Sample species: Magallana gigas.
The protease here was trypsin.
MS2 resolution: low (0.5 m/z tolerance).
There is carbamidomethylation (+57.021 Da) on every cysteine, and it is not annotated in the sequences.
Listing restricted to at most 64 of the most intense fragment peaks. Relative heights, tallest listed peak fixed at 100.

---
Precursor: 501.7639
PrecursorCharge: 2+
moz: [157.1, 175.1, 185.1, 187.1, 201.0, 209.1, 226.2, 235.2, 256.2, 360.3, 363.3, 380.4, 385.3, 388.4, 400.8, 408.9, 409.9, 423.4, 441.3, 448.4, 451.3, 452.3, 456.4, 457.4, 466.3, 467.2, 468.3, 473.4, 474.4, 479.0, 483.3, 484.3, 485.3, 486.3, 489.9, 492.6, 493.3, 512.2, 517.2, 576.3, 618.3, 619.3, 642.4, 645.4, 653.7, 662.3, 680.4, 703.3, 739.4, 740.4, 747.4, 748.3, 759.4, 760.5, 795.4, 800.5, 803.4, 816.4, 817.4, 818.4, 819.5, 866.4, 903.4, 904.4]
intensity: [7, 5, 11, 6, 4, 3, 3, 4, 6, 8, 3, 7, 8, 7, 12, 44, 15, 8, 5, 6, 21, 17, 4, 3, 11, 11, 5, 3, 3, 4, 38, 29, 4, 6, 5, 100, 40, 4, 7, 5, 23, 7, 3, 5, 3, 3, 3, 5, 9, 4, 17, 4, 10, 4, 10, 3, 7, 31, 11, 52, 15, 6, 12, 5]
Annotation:
precursor-H2O²⁺ 492.6
y7 818.4
y5 618.3
y6 747.4
y7 iso1 819.5
y7-H2O²⁺ 400.8
b2 185.1
y8²⁺ 466.3
b4 385.3
y4 517.2
y5 iso1 619.3
b5 486.3
y1 175.1
y6 iso1 748.3
Plausible peptides: {"ALAETENVR": 0.99}
Elemental formula: C41H71N13O16 | Calculated monoisotopic mass: 1001.5142 Da | Cleavages seen: 6 of 8 | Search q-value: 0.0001 | Observed mass: 1001.513 Da | Order not shown by the fragments: E6-V8